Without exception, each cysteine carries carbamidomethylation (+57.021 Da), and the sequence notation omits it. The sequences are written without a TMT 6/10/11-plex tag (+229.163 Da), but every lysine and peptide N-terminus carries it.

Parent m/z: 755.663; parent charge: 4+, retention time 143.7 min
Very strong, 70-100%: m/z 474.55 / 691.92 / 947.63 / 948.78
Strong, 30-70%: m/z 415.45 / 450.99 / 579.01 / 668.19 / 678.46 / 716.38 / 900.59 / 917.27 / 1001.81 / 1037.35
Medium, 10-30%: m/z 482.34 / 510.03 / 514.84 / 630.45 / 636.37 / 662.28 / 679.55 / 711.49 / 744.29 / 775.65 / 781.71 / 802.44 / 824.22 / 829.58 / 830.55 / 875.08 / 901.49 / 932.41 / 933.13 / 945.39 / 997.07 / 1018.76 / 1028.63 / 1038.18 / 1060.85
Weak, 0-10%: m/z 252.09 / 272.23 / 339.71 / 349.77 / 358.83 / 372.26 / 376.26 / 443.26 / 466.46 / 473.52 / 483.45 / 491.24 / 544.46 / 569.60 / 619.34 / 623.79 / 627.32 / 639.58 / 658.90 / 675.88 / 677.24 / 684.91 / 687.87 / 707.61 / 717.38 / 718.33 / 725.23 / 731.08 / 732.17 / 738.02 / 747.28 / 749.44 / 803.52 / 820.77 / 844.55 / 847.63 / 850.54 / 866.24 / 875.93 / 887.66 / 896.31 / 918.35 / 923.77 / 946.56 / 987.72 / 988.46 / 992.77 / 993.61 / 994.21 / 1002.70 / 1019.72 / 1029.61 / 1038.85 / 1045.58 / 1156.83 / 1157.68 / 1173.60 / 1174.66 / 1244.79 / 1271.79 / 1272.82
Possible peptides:
* AATATALAQQDPFMQGGLAPTAPVPLPR, near certain
PTMs: only the fixed ones; Formula: C132[13C]4H220N35[15N]O39S; Monoisotopic mass: 3018.6164 Da; Backbone bonds with an ion: 17 of 27; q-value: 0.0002; Protein: FHA domain-containing protein (PAPYR_3376, A0ABQ8UMF7); Protein positions: 1055-1082; Measured neutral mass: 3018.623 Da
Matched peaks: y2 = 272.23; b2 = 372.26; b7++ = 415.45; b8++ = 450.99; y9++ = 474.55; y4 = 482.34; y4 isotope = 483.45; y10++ = 510.03; b9++ = 514.84; b4 = 544.46; b10++ = 579.01; b11++ = 636.37; y6 = 678.46; y6 isotope = 679.55; b6 = 716.38; b6 isotope = 717.38; y7 = 749.44; b14++ = 824.22; b7 = 829.58; b7 isotope = 830.55; y8 = 850.54; y17++ = 875.08; b8 = 900.59; b8 isotope = 901.49; y18-H2O++ = 923.77; y18++ = 932.41; b17++ = 945.39; y9 = 947.63; y9 isotope = 948.78; b18++ = 1001.81; y10 = 1018.76; y10 isotope = 1019.72; b9 = 1028.63; b9 isotope = 1029.61; b19++ = 1037.35; y20++ = 1060.85; b10 = 1156.83; b10 isotope = 1157.68; b11 = 1271.79; b11 isotope = 1272.82

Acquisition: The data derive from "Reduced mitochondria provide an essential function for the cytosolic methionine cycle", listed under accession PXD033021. organism=Paratrimastix pyriformis. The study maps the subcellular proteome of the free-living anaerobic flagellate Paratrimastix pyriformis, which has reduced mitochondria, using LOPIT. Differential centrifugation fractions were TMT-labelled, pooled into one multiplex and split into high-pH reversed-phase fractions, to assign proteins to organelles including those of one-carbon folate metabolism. The sample: material: cells; tmt channels: differential centrifugation subcellular fractions (LOPIT). Proteolysis: trypsin. How were the spectra acquired? On Orbitrap Fusion, using CID. The fragment scans are low resolution (about ±0.5 m/z).